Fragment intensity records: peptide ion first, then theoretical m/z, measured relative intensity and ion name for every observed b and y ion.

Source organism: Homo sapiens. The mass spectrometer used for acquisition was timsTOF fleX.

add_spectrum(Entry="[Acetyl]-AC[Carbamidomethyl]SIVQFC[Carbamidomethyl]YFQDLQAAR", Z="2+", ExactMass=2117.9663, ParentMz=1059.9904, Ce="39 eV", ions=[(361.118, 96, "b3"), (445.252, 59, "y4"), (474.202, 60, "b4"), (558.336, 94, "y5"), (573.270, 46, "b5"), (673.363, 87, "y6"), (701.329, 46, "b6"), (801.421, 67, "y7"), (848.397, 22, "b7"), (948.490, 73, "y8"), (1008.428, 57, "b8"), (1111.553, 100, "y9"), (1271.584, 68, "y10"), (1546.711, 10, "y12")])

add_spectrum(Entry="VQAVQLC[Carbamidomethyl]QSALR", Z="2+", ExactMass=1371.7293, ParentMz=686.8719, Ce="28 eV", ions=[(299.171, 46, "b3"), (398.240, 93, "b4"), (446.272, 91, "y4"), (526.298, 50, "b5"), (574.331, 90, "y5"), (639.382, 64, "b6"), (734.361, 100, "y6"), (847.445, 77, "y7"), (975.504, 66, "y8"), (1074.572, 76, "y9"), (1145.609, 38, "y10")])

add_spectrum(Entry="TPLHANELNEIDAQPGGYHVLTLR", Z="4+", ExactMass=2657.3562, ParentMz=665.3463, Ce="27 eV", ions=[(495.754, 89, "b9^2+"), (502.335, 60, "y4"), (556.814, 35, "y10^2+"), (560.275, 73, "b10^2+"), (620.844, 41, "y11^2+"), (674.331, 69, "b12^2+"), (713.875, 36, "y13^2+"), (763.373, 41, "b7"), (770.418, 100, "y14^2+"), (773.878, 59, "b14^2+"), (834.939, 55, "y15^2+"), (876.457, 44, "b8"), (879.426, 66, "b17^2+"), (901.525, 19, "y7"), (990.500, 19, "b9"), (1112.621, 31, "y10"), (1119.543, 45, "b10")])

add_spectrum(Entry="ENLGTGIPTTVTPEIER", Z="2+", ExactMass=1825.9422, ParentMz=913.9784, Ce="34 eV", ions=[(357.177, 44, "b3"), (515.246, 44, "b5"), (572.267, 43, "b6"), (643.341, 77, "y5"), (685.352, 84, "b7"), (744.389, 43, "y6"), (782.404, 27, "b8"), (843.457, 59, "y7"), (944.505, 19, "y8"), (984.500, 16, "b10"), (1083.568, 32, "b11"), (1142.605, 100, "y10"), (1184.616, 43, "b12"), (1312.711, 31, "y12"), (1470.780, 7, "y14")])

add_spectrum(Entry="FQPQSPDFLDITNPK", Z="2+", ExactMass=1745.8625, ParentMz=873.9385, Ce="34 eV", ions=[(276.134, 64, "b2"), (373.187, 67, "b3"), (459.256, 74, "y4"), (501.246, 43, "b4"), (572.340, 39, "y5"), (588.278, 100, "b5"), (685.330, 54, "b6"), (687.367, 60, "y6"), (800.451, 40, "y7"), (1062.547, 47, "y9"), (1159.599, 57, "y10"), (1246.631, 9, "y11"), (1471.743, 69, "y13")])

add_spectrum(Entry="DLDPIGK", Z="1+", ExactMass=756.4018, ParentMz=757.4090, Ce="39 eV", ions=[(317.218, 77, "y3"), (414.271, 27, "y4"), (441.198, 100, "b4"), (529.298, 80, "y5"), (611.304, 74, "b6"), (642.382, 46, "y6")])

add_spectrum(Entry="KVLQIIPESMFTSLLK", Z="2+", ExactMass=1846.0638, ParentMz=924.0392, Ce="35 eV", ions=[(341.255, 100, "b3"), (582.397, 54, "b5"), (695.481, 85, "b6"), (926.502, 37, "y8"), (1152.597, 96, "y10")])

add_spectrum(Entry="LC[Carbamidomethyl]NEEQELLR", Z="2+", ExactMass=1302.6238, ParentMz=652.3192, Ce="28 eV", ions=[(274.122, 100, "b2"), (517.208, 43, "b4"), (530.330, 33, "y4"), (646.250, 29, "b5"), (658.388, 83, "y5"), (787.431, 53, "y6"), (916.473, 48, "y7"), (1016.435, 16, "b8"), (1030.516, 67, "y8"), (1190.547, 19, "y9")])

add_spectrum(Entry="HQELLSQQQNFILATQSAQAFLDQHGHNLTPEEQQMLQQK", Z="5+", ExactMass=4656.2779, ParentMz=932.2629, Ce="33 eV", ions=[(266.125, 66, "b2"), (275.171, 49, "y2"), (311.171, 52, "b5^2+"), (482.746, 16, "b8^2+"), (546.775, 55, "b9^2+"), (581.282, 62, "y9^2+"), (603.797, 62, "b10^2+"), (621.336, 52, "b5"), (629.808, 40, "y10^2+"), (677.331, 48, "b11^2+"), (708.367, 46, "b6"), (733.873, 49, "b12^2+"), (775.413, 17, "y6"), (790.415, 100, "b13^2+"), (825.934, 54, "b14^2+"), (836.426, 43, "b7"), (903.472, 41, "y7"), (964.485, 38, "b8"), (1353.655, 16, "b11")])

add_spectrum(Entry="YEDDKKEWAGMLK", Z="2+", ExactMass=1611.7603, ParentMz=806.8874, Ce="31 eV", ions=[(408.140, 77, "b3"), (519.296, 33, "y5"), (523.167, 15, "b4"), (651.262, 92, "b5"), (705.375, 63, "y6"), (779.357, 58, "b6"), (834.418, 100, "y7"), (962.513, 55, "y8"), (1094.479, 41, "b8")])